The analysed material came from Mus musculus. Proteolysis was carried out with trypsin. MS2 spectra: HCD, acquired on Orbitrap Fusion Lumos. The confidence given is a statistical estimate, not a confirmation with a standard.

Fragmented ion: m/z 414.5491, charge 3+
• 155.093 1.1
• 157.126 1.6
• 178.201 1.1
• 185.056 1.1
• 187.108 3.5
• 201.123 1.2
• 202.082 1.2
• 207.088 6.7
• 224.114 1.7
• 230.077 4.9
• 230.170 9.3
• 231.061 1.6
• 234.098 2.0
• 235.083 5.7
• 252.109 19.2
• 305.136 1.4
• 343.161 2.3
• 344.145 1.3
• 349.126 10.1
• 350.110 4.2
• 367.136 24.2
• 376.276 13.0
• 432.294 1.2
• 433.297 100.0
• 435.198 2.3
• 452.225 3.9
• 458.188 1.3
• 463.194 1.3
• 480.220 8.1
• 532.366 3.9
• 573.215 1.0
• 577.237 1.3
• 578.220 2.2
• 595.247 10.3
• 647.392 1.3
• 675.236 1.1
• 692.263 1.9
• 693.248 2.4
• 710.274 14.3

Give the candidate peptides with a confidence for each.
  HNDLDDVGK[TMT6plex] [99%]

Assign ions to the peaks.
[(433.297, "y2+"), (367.136, "b3+"), (252.109, "b2+"), (710.274, "b6+"), (376.276, "y1+"), (595.247, "b5+"), (349.126, "b3-H2O+"), (230.170, "whole tag"), (480.220, "b4+"), (235.083, "b2-NH3+"), (230.077, "ND internal"), (350.110, "b3-NH3+"), (452.225, "a4+"), (532.366, "y3+"), (693.248, "b6-NH3+"), (343.161, "NDL internal"), (578.220, "b5-NH3+"), (234.098, "b2-H2O+"), (692.263, "b6-H2O+"), (224.114, "a2+"), (231.061, "DD internal"), (463.194, "b4-NH3+"), (577.237, "b5-H2O+"), (344.145, "DLD internal"), (647.392, "y4+"), (458.188, "NDLD internal"), (202.082, "ND-CO internal")]

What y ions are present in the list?
y1, y2, y3 and y4.

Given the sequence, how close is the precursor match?
Theoretical m/z = 414.5490, thus error = +0.3 ppm.

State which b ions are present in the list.
b2, b3, b4, b5 and b6.